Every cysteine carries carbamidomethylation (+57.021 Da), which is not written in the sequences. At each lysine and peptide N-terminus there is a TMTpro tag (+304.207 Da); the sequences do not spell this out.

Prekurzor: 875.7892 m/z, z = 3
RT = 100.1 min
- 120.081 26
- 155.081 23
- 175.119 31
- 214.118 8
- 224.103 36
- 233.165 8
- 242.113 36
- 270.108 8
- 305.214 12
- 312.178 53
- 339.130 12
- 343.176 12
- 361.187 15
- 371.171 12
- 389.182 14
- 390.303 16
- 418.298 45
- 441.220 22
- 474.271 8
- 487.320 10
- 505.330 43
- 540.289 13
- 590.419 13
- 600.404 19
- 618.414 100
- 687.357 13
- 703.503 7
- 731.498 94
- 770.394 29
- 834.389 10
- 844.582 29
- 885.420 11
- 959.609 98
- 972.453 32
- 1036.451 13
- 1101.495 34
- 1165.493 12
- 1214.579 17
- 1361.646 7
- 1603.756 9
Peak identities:
| m/z | ion |
|---|---|
| 175.119 | y1+ |
| 312.178 | y2+ |
| 441.220 | y3+ |
| 540.289 | y4+ |
| 687.357 | y5+ |
| 834.389 | y6+ |
| 1036.451 | y8+ |
| 1165.493 | y9+ |
| 418.298 | b1+ |
| 505.330 | b2+ |
| 618.414 | b3+ |
| 731.498 | b4+ |
| 844.582 | b5+ |
| 959.609 | b6+ |
| 770.394 | y6-CH4SO+ |
| 885.420 | y7-CH4SO+ |
| 972.453 | y8-CH4SO+ |
| 1101.495 | y9-CH4SO+ |
| 1214.579 | y10-CH4SO+ |
| 1361.646 | y11-CH4SO+ |
| 487.320 | b2-H2O+ |
| 600.404 | b3-H2O+ |
| 390.303 | a1+ |
| 590.419 | a3+ |
| 703.503 | a4+ |
| 155.081 | PG internal |
| 224.103 | PGS-H2O internal |
| 242.113 | PGS internal |
| 270.108 | DPG internal |
| 389.182 | PGSF internal |
| 120.081 | immonium F |
| 305.214 | whole tag |
Best hit: ISLLLDPGSFLESDM(+15.99)FVEHR, probability 0.99
Elemental formula: C112[13C]7H186N26[15N]2O36S; Calculated monoisotopic mass: 2624.3481 Da; Error: -0.9 ppm; Explained intensity: 92%; Bonds covered: 14 of 19; From protein: Propionyl-CoA carboxylase beta chain, mitochondrial (Pccb, P07633); Taxon: Rattus norvegicus; Measured neutral mass: 2624.346 Da; Order not fixed by the main ion series: P7-L11, S13-D14

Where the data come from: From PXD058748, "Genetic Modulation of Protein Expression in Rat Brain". The sample was taken from Rattus norvegicus. The sample: material: whole brain. The protease here was trypsin. The mass spectrometer used was Orbitrap Fusion, with HCD as the fragmentation method.